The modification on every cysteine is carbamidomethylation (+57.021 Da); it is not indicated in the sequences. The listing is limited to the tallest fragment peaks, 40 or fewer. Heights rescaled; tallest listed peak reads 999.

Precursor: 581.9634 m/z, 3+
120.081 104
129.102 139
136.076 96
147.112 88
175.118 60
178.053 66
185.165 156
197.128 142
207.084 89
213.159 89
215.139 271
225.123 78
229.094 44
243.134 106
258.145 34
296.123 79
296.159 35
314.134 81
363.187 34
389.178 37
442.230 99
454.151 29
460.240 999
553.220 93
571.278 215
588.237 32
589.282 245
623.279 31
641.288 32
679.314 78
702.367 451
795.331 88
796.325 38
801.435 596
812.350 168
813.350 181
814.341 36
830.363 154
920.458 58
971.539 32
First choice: ELNNSTNGIVIEPSEK
Estimated confidence: 99%
Other candidates: nothing close
Intensity explained: 76%
Bonds covered: 9 of 15
Source protein: BTB/POZ domain-containing protein KCTD2 (KCTD2, Q14681)
Protein positions: 237-252
Organism: Homo sapiens
Measured neutral mass: 1742.868 Da
Order not fixed by the main ion series: E1-L2, N3-N7, S14-E15
Annotation: 147.112 is y1, 363.187 is y3, 460.240 is y4, 589.282 is y5, 702.367 is y6, 801.435 is y7, 971.539 is y9, 243.134 is b2, 830.363 is b8, 129.102 is y1-H2O, 258.145 is y2-H2O, 442.230 is y4-H2O, 571.278 is y5-H2O, 225.123 is b2-H2O, 641.288 is b6-H2O, 812.350 is b8-H2O, 215.139 is a2, 185.165 is int(IV-CO), 213.159 is int(IV), 229.094 is int(NN), 296.123 is int(EPS-H2O), 314.134 is int(EPS)

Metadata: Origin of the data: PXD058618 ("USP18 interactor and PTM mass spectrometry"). The analysed material came from Homo sapiens. Protease for the digest: trypsin. Which instrument and fragmentation? Q Exactive HF and HCD.